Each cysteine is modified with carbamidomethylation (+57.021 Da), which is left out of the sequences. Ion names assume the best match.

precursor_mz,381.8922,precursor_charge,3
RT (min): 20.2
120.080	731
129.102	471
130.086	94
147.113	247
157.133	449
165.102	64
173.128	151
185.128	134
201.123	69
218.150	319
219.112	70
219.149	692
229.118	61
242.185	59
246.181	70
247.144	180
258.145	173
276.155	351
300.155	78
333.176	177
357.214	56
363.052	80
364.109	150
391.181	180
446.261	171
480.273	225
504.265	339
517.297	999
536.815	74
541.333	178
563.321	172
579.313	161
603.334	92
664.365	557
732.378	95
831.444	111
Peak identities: 147.113 is y(1) +K, 276.155 is y(2) +E, 391.181 is y(3) +D, 504.265 is y(4) +L, 603.334 is y(5) +V, 732.378 is y(6) +E, 831.444 is y(7) +V, 480.273 is y(8) 2+ +K, 536.815 is y(9) 2+ +L, 185.128 is b(2) +AL, 541.333 is b(5) +KVE, 129.102 is y(1)-H2O, 130.086 is y(1)-NH3, 258.145 is y(2)-H2O, 157.133 is a(2), 357.214 is internal-KVE
What it could be:
- ALKVEVLDEK | 99%
Mods: none | Formula: C51H90N12O17 | Cleavages seen: 9 of 9

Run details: Metaproteomic analysis of biological traces recovered from historical garments to identify proteins from humans, microbes and other organisms. Thirteen textile samples were analysed. Sample details: material: biological traces on historical clothing; extract: SDS-PAGE single band, trypsin digest. The sample was digested using trypsin. Data were collected on Orbitrap Astral.